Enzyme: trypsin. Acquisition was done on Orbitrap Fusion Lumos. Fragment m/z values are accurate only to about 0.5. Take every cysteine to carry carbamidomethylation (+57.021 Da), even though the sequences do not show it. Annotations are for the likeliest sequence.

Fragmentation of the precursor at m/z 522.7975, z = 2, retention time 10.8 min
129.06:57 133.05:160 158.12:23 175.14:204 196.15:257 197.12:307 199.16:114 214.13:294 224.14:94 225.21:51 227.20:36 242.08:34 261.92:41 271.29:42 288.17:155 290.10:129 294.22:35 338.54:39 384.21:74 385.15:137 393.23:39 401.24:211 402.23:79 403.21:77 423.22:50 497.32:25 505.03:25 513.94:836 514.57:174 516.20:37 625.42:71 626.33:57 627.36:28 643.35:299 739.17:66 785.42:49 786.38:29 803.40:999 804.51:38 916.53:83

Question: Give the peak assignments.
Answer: 158.12 is y1-NH3+ | 175.14 is y1+ | 214.13 is a2+ | 224.14 is b2-H2O+ | 242.08 is b2+ | 288.17 is y2+ | 385.15 is b3-NH3+ | 393.23 is y6-H2O++ | 401.24 is y3+ | 497.32 is y4-NH3+ | 513.94 is parent-H2O++ | 625.42 is y5-H2O+ | 643.35 is y5+ | 785.42 is y6-H2O+ | 803.40 is y6+ | 804.51 is y6+ 13C | 916.53 is y7+

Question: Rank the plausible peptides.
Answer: QICELLLR
Conf.: 0.99
Other candidates: none in contention

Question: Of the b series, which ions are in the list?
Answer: b2.

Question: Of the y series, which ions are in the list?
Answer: y1, y2, y3, y5, y6 and y7.

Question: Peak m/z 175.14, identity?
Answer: m/z 175.14 is assigned as y1+, that is, the last residue (R), charge 1+.

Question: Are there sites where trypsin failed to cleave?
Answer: None.